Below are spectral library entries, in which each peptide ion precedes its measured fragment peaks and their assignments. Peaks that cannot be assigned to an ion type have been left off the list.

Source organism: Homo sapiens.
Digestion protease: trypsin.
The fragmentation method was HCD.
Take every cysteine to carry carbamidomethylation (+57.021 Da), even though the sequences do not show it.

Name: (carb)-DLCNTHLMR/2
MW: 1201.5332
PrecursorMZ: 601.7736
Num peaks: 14
272.123 40 b2
274.123 9 internal LC
306.159 42 y2
419.242 39 y3
457.206 19 y7-H2O^2+
457.702 24 y7-NH3^2+
466.214 56 y7^2+
522.755 61 y8^2+
556.302 54 y4
647.249 8 b5
754.367 17 y6-NH3
771.390 100 y6
914.397 21 y7-NH3
931.421 97 y7
Confidence in the match: confident

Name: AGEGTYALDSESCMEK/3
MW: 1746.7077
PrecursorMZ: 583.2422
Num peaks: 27
101.071 7 a2
102.055 41 immonium E
104.053 6 immonium M
129.066 13 b2
129.102 27 y1-H2O
130.087 26 y1-NH3
133.043 11 immonium C(cam)
136.076 100 immonium Y
147.113 38 y1
187.071 6 internal GE
201.123 13 internal LD-CO
203.067 6 internal DS
217.081 11 internal SE
229.118 18 internal LD
258.144 15 y2-H2O
276.155 6 y2
398.164 6 b5-H2O
407.193 11 y3
561.228 15 b6-H2O
567.226 15 y4
632.269 26 b7-H2O
650.282 17 b7
654.255 43 y5
783.294 12 y6
870.331 24 y7
967.345 6 y8-H2O
985.363 26 y8
Confidence in the match: confident

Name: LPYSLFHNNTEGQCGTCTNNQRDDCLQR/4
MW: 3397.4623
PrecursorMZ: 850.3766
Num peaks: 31
110.072 13 immonium H
136.076 15 immonium Y
175.119 11 y1
183.150 18 a2
211.144 16 b2
233.129 23 internal PY-CO
261.124 8 internal PY
348.156 5 internal PYS
576.292 21 y4
633.261 8 y15^3+
691.319 9 y5
710.326 11 y11^2+
790.337 29 y12^2+
840.859 15 y13^2+
860.863 4 y14-NH3^2+
869.373 86 y14^2+
893.367 11 y22^3+
940.386 5 y15-H2O^2+
949.388 100 y15^2+
1004.902 9 y16-NH3^2+
1009.096 21 y25^3+
1013.419 12 y16^2+
1041.930 67 y17^2+
1063.447 27 y26^3+
1095.797 15 y27^3+
1097.442 5 y18-H2O^2+
1106.450 27 y18^2+
1156.971 16 y19^2+
1213.991 8 y20^2+
1271.018 17 y21^2+
1339.545 9 y22^2+
Confidence in the match: confident